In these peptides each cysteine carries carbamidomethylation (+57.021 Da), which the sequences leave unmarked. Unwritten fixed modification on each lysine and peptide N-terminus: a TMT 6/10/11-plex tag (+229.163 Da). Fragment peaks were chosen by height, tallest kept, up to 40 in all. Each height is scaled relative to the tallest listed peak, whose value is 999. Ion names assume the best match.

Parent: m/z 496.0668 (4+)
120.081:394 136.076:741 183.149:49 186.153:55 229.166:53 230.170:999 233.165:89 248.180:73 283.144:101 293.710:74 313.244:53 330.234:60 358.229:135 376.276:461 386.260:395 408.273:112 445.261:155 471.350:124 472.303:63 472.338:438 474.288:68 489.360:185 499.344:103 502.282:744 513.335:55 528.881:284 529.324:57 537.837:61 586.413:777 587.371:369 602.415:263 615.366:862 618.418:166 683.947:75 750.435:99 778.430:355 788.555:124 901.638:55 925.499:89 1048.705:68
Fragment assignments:
| m/z | ion |
|---|---|
| 376.276 | y1 +K |
| 489.360 | y2 +L |
| 586.413 | y3 +P |
| 293.710 | y3²⁺ |
| 472.338 | y4²⁺ +K |
| 528.881 | y5²⁺ +I |
| 602.415 | y6²⁺ +F |
| 683.947 | y7²⁺ +Y |
| 358.229 | b1 +Q |
| 445.261 | b2 +S |
| 502.282 | b3 +G |
| 615.366 | b4 +L |
| 778.430 | b5 +Y |
| 925.499 | b6 +F |
| 471.350 | y2-H2O |
| 330.234 | a1 |
| 474.288 | a3 |
| 587.371 | a4 |
| 750.435 | a5 |
| 618.418 | FIK internal |
| 120.081 | Imm-F |
| 136.076 | Imm-Y |
| 230.170 | whole tag |
Peptide call: QSGLYFIKPLK (secure)
Elemental formula: C87[13C]12H160N17[15N]3O21 | Calculated monoisotopic mass: 1980.2381 Da | Mass error: +0.0 ppm | Bond coverage: 10 of 10 | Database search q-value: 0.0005 | From protein: Fibrinogen gamma chain (FGG, P02679) | Position in protein: 189-199 | Organism: Homo sapiens | Precursor neutral mass: 1980.238 Da | Residues the ladder does not order: none

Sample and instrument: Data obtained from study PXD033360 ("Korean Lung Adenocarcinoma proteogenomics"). Species: Homo sapiens. Sample conditions: material: lung tissue; clinical group: never-smoker lung adenocarcinoma without EGFR or ALK alteration; extract: tryptic peptides, high-pH reversed-phase fraction, global proteome; fraction: 7. Proteins were cut into peptides with trypsin. Data were collected with HCD fragmentation on Q Exactive.